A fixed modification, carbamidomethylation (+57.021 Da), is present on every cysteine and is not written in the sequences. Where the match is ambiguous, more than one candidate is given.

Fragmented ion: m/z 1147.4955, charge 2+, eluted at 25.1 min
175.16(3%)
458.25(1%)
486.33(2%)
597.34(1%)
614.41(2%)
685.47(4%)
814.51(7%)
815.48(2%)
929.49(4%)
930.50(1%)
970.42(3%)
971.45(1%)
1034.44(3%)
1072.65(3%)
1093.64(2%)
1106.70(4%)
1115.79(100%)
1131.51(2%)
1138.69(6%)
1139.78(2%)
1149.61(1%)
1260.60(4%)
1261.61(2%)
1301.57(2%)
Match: AREEM[Oxidation]SGAADESDDEAPAGTIR
Conf.: very likely, 90%
Elemental formula: C89H144N28O41S
Calculated monoisotopic mass: 2292.9764 Da
Explained intensity: 25%
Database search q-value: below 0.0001
Protein match: Fatty acid synthase (MSMEI_4637, I7GCU8)
Position in protein: 2412-2433
Species: Mycolicibacterium smegmatis
Observed mass: 2292.976 Da
What each peak is:
mz,ion
814.51,y8
1138.69,precursor-H2O++
1260.60,y12
685.47,y7
929.49,y9
175.16,y1
1034.44,b10
614.41,y6
486.33,b4
1261.61,y12 iso1
815.48,y8 iso1
597.34,y6-NH3
930.50,y9 iso1

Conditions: Taxonomy: Mycolicibacterium smegmatis. Recorded for this sample: material: whole cells; medium: Middlebrook 7H9; time: mid-exponential phase (OD600 0.8); genotype: nagA deletion mutant. Digestion: trypsin. These spectra were measured on Orbitrap Fusion. MS2 resolution: low (0.5 m/z tolerance).